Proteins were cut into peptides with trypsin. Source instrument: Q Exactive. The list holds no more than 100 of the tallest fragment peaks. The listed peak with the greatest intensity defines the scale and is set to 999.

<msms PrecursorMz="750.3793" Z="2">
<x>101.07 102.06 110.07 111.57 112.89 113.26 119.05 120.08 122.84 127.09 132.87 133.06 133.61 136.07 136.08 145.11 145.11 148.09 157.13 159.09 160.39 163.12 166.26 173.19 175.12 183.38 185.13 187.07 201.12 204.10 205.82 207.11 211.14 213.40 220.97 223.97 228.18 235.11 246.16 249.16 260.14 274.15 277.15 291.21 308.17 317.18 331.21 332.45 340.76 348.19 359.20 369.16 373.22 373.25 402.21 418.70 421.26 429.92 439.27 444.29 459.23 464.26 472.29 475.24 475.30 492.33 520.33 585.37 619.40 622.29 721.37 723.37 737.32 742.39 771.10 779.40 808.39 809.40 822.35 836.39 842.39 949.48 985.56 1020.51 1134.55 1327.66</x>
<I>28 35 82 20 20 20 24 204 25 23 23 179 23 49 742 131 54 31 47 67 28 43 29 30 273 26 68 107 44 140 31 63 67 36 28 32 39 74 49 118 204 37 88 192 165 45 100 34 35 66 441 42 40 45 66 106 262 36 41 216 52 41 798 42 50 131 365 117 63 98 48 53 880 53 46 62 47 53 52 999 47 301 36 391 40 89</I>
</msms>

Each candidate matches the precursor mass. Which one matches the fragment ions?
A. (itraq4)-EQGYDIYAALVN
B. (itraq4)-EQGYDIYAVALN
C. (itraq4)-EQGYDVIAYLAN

C: (itraq4)-EQGYDVIAYLAN. Matched fragment ions of the b and y series: 6 for A, 7 for B and 11 for C.

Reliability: 0.99
Explained peaks:
- 133.06: y1
- 204.10: y2
- 317.18: y3
- 274.15: b1
- 402.21: b2
- 459.23: b3
- 622.29: b4
- 737.32: b5
- 836.39: b6
- 949.48: b7
- 1020.51: b8
- 187.07: y2-NH3
- 246.16: a1
- 808.39: a6
- 348.19: int(IAY)
- 101.07: imm Q
- 102.06: imm E
- 136.08: imm Y
- 145.11: cleaved tag